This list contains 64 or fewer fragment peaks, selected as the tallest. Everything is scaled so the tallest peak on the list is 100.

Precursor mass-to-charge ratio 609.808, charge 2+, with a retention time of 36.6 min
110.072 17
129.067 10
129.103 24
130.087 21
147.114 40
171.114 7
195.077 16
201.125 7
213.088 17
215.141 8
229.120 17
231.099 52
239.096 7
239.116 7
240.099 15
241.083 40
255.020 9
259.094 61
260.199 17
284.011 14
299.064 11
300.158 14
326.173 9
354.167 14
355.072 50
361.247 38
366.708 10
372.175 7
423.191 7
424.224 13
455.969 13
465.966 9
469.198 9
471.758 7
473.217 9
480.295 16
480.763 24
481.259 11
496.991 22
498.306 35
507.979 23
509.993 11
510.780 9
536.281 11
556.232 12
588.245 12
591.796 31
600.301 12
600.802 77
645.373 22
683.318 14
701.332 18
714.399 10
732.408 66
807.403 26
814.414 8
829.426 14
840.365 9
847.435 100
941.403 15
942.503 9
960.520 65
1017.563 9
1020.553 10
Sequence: EQ(+0.98)LDSFHTLK
ID confidence: almost certain
Elemental formula: C54H83N13O19; Calculated mass: 1217.5928 Da; Bonds covered: 8 of 9; Protein: Toll-like receptor 2 (TLR2, O60603); Residues: 517-526; Protein's organism: Homo sapiens; Precursor neutral mass: 1217.601 Da; Order taken from the database: E1-Q2
Peak annotations:
* 110.072 = immonium H
* 129.103 = y1-H2O
* 130.087 = y1-NH3
* 147.114 = y1
* 201.125 = int LD-CO
* 215.141 = int TL
* 229.120 = int LD
* 231.099 = a2
* 239.116 = int HT
* 241.083 = b2-H2O
* 259.094 = b2
* 260.199 = y2
* 354.167 = b3-H2O
* 361.247 = y3
* 366.708 = y6 2+
* 372.175 = b3
* 424.224 = y7 2+
* 469.198 = b4-H2O
* 471.758 = y8-H2O 2+
* 473.217 = int SFHT
* 480.295 = y4-H2O
* 480.763 = y8 2+
* 498.306 = y4
* 536.281 = y9-H2O 2+
* 556.232 = b5-H2O
* 600.802 = precursor-H2O 2+
* 645.373 = y5
* 714.399 = y6-H2O
* 732.408 = y6
* 829.426 = y7-H2O
* 840.365 = b7-H2O
* 847.435 = y7
* 941.403 = b8-H2O
* 942.503 = y8-H2O
* 960.520 = y8

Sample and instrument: Taxonomy: Homo sapiens. Enzymatic digestion was performed using trypsin. Peptide fragmentation: HCD.